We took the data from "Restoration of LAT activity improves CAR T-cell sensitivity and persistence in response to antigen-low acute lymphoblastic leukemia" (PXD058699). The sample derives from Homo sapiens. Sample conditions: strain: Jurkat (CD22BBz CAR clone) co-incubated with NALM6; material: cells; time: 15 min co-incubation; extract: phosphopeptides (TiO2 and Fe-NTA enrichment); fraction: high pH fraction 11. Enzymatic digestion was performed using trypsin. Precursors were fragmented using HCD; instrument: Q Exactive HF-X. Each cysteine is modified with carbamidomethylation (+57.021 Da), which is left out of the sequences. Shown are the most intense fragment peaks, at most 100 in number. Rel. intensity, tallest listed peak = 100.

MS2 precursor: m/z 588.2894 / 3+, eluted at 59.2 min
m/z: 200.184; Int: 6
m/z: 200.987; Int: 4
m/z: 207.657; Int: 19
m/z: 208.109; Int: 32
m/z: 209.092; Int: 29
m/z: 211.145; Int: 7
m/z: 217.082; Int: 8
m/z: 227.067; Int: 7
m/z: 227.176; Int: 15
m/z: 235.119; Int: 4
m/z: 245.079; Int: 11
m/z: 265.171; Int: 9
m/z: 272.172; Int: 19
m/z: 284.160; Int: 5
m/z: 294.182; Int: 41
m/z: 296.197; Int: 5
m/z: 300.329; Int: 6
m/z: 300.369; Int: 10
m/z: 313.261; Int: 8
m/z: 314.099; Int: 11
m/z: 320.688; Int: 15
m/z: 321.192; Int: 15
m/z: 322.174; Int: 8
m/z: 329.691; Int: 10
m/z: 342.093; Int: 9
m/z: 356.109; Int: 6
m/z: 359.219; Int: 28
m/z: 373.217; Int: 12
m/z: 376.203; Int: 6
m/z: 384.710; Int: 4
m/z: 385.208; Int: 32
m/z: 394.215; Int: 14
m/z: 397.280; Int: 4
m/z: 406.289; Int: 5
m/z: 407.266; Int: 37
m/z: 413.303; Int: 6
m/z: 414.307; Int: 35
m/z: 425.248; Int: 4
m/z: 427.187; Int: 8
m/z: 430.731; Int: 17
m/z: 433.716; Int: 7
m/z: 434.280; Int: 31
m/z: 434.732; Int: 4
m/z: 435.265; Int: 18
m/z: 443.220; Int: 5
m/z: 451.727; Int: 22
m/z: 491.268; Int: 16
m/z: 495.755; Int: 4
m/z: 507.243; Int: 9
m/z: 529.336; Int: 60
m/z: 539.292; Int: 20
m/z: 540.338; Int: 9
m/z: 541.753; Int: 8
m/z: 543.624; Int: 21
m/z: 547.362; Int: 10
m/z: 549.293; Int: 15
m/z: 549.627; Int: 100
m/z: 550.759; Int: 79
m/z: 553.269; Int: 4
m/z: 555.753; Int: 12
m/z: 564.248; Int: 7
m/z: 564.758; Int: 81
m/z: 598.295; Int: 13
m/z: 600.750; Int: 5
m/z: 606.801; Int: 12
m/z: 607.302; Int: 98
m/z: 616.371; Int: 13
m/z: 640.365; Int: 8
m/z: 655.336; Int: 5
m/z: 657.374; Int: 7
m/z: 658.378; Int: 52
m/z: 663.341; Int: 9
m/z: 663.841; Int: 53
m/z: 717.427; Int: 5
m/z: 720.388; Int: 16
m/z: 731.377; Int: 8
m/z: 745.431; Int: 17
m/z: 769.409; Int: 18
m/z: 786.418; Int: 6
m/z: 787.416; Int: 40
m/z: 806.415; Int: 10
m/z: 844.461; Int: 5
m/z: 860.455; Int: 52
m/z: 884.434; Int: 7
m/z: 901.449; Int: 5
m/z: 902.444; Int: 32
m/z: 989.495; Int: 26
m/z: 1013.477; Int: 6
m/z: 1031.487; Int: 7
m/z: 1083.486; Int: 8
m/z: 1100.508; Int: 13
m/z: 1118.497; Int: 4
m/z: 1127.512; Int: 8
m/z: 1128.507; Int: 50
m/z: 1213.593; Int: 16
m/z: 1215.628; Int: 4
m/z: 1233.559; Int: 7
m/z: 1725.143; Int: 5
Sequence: QPLLLS(ph)EDEEDTK(+4)R(+6) (prob. 99%)
Elemental formula: C64[13C]6H114[2H]4N19O31P; Precursor error: +1.8 ppm; Share of listed intensity explained: 51%; Bonds covered: 7 of 13; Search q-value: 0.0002; Precursor neutral mass: 1761.846 Da; Order not fixed by the main ion series: Q1-S6, K13-R14
Ions assigned: 207.657 [y3++], 208.109 [b2-H2O], 209.092 [b2-NH3], 211.145 [internal PL], 217.082 [internal DT], 227.067 [internal ED-H2O], 227.176 [internal LL], 245.079 [internal ED], 265.171 [y4++], 313.261 [y2], 320.688 [y5-H2O++], 321.192 [b3-H2O], 322.174 [b3-NH3], 329.691 [y5++], 385.208 [y6-H2O++], 394.215 [y6++], 397.280 [y3-NH3], 414.307 [y3], 434.280 [b4-H2O], 435.265 [b4-NH3], 443.220 [y7-NH3++], 451.727 [y7++], 507.243 [y8-H2O++], 529.336 [y4], 547.362 [b5-H2O], 550.759 [y9-H3PO4++], 607.302 [y10-H3PO4++], 640.365 [y5-H2O], 658.378 [y5], 663.841 [y11-H3PO4++], 720.388 [y12-H3PO4++], 769.409 [y6-H2O], 787.416 [y6], 884.434 [y7-H2O], 902.444 [y7], 1013.477 [y8-H2O], 1031.487 [y8], 1100.508 [y9-H3PO4], 1213.593 [y10-H3PO4]